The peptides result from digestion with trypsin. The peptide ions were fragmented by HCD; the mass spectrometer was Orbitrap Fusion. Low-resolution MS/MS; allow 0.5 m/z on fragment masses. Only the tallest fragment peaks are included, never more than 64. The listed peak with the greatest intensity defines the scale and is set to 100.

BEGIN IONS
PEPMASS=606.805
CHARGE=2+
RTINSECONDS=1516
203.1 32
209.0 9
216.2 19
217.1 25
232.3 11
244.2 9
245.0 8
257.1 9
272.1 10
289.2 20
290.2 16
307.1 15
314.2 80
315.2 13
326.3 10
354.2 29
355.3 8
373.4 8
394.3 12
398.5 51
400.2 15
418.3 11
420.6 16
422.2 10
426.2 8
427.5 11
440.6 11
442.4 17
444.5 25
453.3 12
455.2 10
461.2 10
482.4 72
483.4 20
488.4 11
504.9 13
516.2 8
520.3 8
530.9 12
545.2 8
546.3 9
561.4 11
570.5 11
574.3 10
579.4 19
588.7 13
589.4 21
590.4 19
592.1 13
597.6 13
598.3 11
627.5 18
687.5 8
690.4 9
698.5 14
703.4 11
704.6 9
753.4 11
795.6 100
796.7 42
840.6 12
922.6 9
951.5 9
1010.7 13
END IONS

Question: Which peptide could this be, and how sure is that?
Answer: MASQPAGGAKPPT
Match probability: 99%
Other contenders: none

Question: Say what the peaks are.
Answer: b2 (203.1); y2 (217.1); b3-H2O (272.1); b3 (290.2); y3 (314.2); y9++ (398.5); b4-H2O (400.2); b4 (418.3); y4 (442.4); y6 (570.5); y7 (627.5); y8 (698.5); b9-H2O (753.4); y9 (795.6); y9 13C (796.7); y11 (1010.7)